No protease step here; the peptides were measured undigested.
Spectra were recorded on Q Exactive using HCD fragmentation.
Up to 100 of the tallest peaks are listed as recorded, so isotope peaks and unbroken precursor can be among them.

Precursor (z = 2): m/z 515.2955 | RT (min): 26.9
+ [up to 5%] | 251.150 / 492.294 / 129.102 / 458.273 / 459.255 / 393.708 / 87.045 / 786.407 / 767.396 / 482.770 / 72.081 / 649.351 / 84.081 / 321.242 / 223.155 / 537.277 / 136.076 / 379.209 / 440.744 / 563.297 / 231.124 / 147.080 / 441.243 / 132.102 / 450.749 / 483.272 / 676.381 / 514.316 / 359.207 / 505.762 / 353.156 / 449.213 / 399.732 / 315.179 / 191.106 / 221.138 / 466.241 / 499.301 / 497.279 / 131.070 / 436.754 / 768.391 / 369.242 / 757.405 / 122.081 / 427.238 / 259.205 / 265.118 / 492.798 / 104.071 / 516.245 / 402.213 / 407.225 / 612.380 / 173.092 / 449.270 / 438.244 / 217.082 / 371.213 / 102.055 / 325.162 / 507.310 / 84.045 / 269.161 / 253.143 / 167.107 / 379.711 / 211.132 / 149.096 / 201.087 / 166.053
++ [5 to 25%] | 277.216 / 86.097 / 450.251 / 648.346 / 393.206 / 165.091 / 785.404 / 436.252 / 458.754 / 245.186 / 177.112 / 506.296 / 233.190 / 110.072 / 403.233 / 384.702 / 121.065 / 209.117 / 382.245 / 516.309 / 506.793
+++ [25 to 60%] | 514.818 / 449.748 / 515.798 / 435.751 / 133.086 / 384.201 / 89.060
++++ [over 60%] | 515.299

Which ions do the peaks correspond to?
m/z 132.10: y_1 +L
m/z 245.19: y_2 +I
m/z 382.25: y_3 +H
m/z 369.24: y_6^2 +RAK
m/z 449.21: b_3 +YER
m/z 648.35: b_5 +AK
m/z 785.40: b_6 +H
m/z 393.21: b_6^2
m/z 449.75: b_7^2 +I
m/z 767.40: b_6-18
m/z 384.20: b_6-18^2
m/z 440.74: b_7-18^2
m/z 265.12: a_2
m/z 757.41: a_6
m/z 515.30: parent^2
m/z 223.16: int. HI-28
m/z 251.15: int. HI
m/z 84.05: immonium E-18
m/z 84.08: immonium K-17
m/z 86.10: immonium L/I
m/z 102.06: immonium E
m/z 110.07: immonium H
m/z 136.08: immonium Y
m/z 384.70: b_6-18^2 13C
m/z 393.71: b_6^2 13C
m/z 441.24: b_7-18^2 13C
m/z 450.25: b_7^2 13C
m/z 450.75: b_7^2 13C2
m/z 515.80: parent^2 13C
m/z 649.35: b_5 13C
m/z 786.41: b_6 13C

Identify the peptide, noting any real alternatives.
YERAKHIL
Confidence: 99%